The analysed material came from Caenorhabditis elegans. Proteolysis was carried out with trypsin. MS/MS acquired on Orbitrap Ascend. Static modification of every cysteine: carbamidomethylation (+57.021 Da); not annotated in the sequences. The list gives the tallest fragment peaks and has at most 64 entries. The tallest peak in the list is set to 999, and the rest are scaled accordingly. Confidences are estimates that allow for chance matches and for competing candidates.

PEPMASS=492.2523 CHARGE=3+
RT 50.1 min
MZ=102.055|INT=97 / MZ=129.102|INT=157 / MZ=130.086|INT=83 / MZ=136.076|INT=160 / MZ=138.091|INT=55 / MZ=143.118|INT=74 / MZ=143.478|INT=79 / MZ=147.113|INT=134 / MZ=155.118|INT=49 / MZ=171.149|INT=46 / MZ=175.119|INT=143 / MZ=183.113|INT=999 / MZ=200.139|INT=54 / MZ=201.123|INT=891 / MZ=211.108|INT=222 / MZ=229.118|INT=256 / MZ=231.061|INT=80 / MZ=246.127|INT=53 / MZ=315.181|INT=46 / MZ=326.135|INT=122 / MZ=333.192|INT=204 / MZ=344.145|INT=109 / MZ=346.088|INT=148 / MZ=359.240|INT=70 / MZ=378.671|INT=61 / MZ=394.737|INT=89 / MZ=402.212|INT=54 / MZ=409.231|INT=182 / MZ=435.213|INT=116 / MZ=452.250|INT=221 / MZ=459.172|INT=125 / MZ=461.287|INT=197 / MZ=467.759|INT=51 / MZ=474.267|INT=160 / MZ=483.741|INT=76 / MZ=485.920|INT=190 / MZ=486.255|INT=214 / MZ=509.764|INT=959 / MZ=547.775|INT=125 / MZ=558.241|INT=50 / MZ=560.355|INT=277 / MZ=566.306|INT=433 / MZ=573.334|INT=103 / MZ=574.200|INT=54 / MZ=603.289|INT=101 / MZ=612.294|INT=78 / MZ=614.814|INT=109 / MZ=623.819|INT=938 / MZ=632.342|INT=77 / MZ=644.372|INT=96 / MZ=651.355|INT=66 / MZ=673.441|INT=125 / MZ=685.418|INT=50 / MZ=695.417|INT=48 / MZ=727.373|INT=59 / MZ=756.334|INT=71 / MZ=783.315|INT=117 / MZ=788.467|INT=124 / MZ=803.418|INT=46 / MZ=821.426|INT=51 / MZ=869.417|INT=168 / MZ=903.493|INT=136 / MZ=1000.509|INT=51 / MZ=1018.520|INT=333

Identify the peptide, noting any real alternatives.
Q(deam)VDLDDDIVKWK
Match confidence: near certain

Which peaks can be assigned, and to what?
  102.055 a1
  129.102 y1-H2O
  130.086 y1-NH3
  147.113 y1
  201.123 a2
  211.108 b2-H2O
  229.118 b2
  231.061 int. DD
  315.181 y2-H2O
  326.135 b3-H2O
  333.192 y2
  344.145 b3
  346.088 int. DDD
  394.737 y6^2
  452.250 y7^2
  459.172 int. DLDD
  461.287 y3
  509.764 y8^2
  560.355 y4
  566.306 y9^2
  614.814 y10-H2O^2
  623.819 y10^2
  673.441 y5
  788.467 y6
  903.493 y7
  1000.509 y8-H2O
  1018.520 y8

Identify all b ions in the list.
b2 and b3.